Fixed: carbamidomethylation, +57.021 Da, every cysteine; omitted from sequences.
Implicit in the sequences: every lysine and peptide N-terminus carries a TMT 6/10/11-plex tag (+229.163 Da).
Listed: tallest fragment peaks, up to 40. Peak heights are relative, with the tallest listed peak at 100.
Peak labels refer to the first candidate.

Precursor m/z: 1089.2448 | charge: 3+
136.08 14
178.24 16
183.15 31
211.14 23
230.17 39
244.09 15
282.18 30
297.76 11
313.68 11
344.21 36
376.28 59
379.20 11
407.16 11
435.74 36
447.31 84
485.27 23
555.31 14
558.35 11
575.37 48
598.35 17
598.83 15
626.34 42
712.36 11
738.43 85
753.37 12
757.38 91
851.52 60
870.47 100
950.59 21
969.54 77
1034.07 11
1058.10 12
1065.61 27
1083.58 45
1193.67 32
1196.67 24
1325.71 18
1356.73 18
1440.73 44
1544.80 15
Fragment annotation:
376.28 y1 +K
447.31 y2 +A
575.37 y3 +Q
738.43 y4 +Y
851.52 y5 +L
950.59 y6 +V
1065.61 y7 +D
1193.67 y8 +Q
1356.73 y9 +Y
1544.80 y11 +ST
344.21 b1 +N
555.31 b3 +PN
626.34 b4 +A
757.38 b5 +M
870.47 b6 +L
969.54 b7 +V
1083.58 b8 +N
1196.67 b9 +L
1325.71 b10 +E
1440.73 b11 +D
558.35 y3-17
598.35 a4
183.15 internal-PL-28
211.14 internal-PL
244.09 internal-QD
282.18 internal-PLA
407.16 internal-YQD
136.08 imm Y
230.17 intact tag
Hits:
- NPNAMLVNLEDPLASTYQDVLYQAK (0.99)
Modifications: only the fixed ones | Formula: C140[13C]8H235N33[15N]2O45S | Calculated monoisotopic mass: 3264.7106 Da | Mass error: +0.6 ppm | Intensity explained: 87% | Source protein: IQ motif containing GTPase activating protein 1 (IQGAP1, A0ABI7Y4J9) | Residues: 242-266 | Species: Felis catus | Observed mass: 3264.713 Da | Stretches of unproven order: P2-N3, P12-A14, S15-T16

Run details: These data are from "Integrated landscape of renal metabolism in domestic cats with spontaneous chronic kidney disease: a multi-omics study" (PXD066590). The biological material was derived from Felis catus. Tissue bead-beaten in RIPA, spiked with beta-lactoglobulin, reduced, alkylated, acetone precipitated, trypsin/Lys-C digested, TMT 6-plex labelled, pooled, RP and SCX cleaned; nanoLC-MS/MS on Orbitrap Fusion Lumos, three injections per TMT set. Sample conditions: material: kidney cortex. Protein digestion was performed with trypsin. What were the spectra measured on? Orbitrap Fusion Lumos.